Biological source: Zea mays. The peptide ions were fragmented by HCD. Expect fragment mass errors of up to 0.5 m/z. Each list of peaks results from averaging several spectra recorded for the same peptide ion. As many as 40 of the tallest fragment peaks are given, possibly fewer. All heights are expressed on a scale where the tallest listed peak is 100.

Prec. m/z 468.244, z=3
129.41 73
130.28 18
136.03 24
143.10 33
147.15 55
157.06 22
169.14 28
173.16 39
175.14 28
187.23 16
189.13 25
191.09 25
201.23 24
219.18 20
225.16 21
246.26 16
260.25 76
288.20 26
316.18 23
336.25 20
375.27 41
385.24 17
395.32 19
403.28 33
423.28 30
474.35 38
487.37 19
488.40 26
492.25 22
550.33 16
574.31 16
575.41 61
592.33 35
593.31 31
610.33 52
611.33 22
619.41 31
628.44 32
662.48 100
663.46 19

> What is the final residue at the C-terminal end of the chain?
Lysine [K].

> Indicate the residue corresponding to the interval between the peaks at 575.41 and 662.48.
Gap of 87.07 observed, consistent with residue mass 87.03 for serine (S).

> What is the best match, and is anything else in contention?
  QSHSSTISTVDLK (0.99)

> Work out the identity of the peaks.
147.15: y(1)
260.25: y(2)
375.27: y(3)
474.35: y(4)
575.41: y(5)
288.20: y(5)++
662.48: y(6)
663.46: y(6) iso1

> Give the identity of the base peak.
The peak at m/z 662.48 is assigned to y(6), which represents the last 6 residues (STVDLK), charge 1+.

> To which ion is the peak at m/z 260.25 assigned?
It is y(2) at m/z 260.25: the last 2 residues (LK), charge 1+.